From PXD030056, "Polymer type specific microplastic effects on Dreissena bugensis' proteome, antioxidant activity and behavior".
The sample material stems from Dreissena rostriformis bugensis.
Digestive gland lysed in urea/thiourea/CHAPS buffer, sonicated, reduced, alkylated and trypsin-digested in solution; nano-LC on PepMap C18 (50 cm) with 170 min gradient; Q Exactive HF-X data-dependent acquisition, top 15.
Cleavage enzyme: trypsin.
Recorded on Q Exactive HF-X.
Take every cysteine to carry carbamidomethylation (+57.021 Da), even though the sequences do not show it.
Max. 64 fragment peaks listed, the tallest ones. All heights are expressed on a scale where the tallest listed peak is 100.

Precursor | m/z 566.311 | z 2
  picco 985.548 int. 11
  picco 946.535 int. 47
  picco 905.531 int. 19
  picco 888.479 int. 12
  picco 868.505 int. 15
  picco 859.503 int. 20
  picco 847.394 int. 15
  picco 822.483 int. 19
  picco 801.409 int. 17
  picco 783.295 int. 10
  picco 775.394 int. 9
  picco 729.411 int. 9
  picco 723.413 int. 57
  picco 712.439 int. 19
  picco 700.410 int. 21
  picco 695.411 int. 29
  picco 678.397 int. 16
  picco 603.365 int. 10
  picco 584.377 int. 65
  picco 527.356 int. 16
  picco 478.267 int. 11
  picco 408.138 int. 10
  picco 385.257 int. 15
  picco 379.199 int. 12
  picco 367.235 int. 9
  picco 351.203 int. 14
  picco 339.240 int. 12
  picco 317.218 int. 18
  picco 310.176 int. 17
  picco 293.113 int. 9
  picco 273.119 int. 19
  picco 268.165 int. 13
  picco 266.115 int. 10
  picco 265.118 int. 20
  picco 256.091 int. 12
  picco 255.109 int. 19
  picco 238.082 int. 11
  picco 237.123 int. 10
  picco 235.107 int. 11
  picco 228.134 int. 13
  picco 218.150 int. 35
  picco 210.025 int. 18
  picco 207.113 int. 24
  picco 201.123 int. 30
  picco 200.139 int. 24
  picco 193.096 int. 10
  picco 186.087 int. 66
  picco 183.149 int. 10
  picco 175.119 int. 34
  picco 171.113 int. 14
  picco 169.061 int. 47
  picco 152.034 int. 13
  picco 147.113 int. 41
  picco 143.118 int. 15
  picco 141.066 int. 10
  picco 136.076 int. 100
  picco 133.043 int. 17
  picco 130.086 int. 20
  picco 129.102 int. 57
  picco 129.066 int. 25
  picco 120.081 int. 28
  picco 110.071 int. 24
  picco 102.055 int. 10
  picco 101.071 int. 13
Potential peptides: {"GQSFQGPLVAK": "99%"}
Modified residues: none
Calculated mass: 1130.6084 Da
Matched intensity: 47%
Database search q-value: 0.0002
Protein match: Glycerol-3-phosphate dehydrogenase [NAD(+)] (DPMN_078870, A0A9D3YR99)
Protein positions: 295-305
Residues whose order the peaks leave open: G1-Q2, P7-L8
Peak identities: imm. Q at 101.071; imm. F at 120.081; y(1)-H2O at 129.102; y(1)-NH3 at 130.086; y(1) at 147.113; b(2)-NH3 at 169.061; b(2) at 186.087; y(2)-H2O at 200.139; y(2)-NH3 at 201.123; y(2) at 218.150; b(3)-H2O at 255.109; b(3)-NH3 at 256.091; internal GPL at 268.165; b(3) at 273.119; y(3) at 317.218; internal GPLV at 367.235; y(5) at 527.356; y(6) at 584.377; y(7)-NH3 at 695.411; y(7) at 712.439; y(8) at 859.503; y(9) at 946.535